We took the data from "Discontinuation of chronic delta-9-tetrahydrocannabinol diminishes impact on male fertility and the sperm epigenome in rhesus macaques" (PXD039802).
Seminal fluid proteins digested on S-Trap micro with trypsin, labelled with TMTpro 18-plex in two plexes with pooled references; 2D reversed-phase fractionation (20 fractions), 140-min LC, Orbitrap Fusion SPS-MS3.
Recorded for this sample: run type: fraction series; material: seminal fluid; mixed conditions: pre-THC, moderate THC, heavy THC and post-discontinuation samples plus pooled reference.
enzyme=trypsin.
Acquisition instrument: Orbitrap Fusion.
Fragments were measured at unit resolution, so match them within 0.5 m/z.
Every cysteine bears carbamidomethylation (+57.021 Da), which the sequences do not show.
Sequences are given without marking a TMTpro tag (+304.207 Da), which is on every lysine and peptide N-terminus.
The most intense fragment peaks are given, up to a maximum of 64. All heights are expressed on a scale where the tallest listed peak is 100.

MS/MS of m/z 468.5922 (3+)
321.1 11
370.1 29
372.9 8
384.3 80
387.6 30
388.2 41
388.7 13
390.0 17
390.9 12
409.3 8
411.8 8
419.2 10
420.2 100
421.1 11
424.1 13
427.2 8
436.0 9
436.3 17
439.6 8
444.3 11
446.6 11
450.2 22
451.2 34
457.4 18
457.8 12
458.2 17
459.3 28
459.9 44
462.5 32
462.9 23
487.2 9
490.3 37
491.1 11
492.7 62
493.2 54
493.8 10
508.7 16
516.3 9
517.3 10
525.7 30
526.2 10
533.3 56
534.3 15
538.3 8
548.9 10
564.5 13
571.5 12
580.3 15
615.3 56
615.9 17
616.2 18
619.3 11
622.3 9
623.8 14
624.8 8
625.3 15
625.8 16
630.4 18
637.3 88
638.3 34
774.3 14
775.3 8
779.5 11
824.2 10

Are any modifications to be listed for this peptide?
No.

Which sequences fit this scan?
DLPHFTVDR, 99%

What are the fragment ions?
* 384.3 = b4 2+
* 388.2 = y6 2+
* 420.2 = b1
* 421.1 = b1 isotope
* 427.2 = y7-H2O 2+
* 436.3 = y7 2+
* 457.8 = b5 2+
* 490.3 = y4
* 492.7 = y8 2+
* 533.3 = b2
* 534.3 = b2 isotope
* 615.3 = b8 2+
* 630.4 = b3
* 637.3 = y5
* 638.3 = y5 isotope
* 774.3 = y6
* 775.3 = y6 isotope

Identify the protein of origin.
Peptidase metallopeptidase domain-containing protein (EGK_05766, A0A8J8XUI8), residues 122 to 130.